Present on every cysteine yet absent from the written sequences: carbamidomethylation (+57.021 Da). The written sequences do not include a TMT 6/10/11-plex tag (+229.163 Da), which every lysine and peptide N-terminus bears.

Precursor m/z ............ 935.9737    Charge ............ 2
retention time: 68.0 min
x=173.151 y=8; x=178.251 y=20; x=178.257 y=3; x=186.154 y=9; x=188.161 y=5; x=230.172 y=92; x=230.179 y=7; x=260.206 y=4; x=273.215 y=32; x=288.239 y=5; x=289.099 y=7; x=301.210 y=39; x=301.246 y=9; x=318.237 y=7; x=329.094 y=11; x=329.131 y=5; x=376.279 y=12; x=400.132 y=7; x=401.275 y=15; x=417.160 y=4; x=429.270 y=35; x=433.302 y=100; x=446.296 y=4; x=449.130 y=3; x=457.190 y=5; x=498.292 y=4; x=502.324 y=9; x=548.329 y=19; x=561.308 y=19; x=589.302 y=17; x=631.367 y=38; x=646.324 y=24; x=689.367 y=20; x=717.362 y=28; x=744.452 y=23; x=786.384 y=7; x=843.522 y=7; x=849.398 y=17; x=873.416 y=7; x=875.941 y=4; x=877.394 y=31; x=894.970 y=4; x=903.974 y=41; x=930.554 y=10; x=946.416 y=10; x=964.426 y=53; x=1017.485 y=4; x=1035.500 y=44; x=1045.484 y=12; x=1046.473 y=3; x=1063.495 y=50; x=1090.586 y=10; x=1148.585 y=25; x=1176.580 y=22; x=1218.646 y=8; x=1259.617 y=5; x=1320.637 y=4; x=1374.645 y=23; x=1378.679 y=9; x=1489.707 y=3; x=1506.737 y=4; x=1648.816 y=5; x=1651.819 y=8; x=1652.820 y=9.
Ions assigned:
mz,ion
376.279,y1 +K
433.302,y2 +G
548.329,y3 +D
301.210,b1 +A
429.270,b2 +Q
589.302,b3 +C
646.324,b4 +G
717.362,b5 +A
877.394,b6 +C
964.426,b7 +S
1063.495,b8 +V
1176.580,b9 +I
631.367,y4-CH4SO
744.452,y5-CH4SO
843.522,y6-CH4SO
930.554,y7-CH4SO
1090.586,y8-CH4SO
1218.646,y10-CH4SO
1378.679,y11-CH4SO
1506.737,y12-CH4SO
946.416,b7-H2O
1045.484,b8-H2O
1046.473,b8-NH3
1259.617,b10-CH4SO
1374.645,b11-CH4SO
273.215,a1
401.275,a2
561.308,a3
689.367,a5
849.398,a6
1035.500,a8
1148.585,a9
903.974,p-CH4SO++
289.099,QC internal
417.160,QCGA internal
449.130,CGAC internal
230.172,cleaved tag
Best candidate: AQCGACSVIM[Oxidation]DGK
ID confidence: 0.99
Modifications: oxidation on M10
Calculated monoisotopic mass: 1869.9153 Da
Precursor error: +9.4 ppm
Explained intensity: 84%
Backbone bonds with an ion: 12 of 12
Protein match: Aldehyde oxidase and xanthine dehydrogenase molybdopterin binding (Dhaf_3146, B8G1B6)
Protein positions: 43-55

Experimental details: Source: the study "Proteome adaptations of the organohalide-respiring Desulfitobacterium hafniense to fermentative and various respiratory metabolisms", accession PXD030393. Organism of origin: Desulfitobacterium hafniense DCB-2. Protease: trypsin. For these measurements the instrument was Orbitrap Fusion Lumos and fragmentation was done by HCD.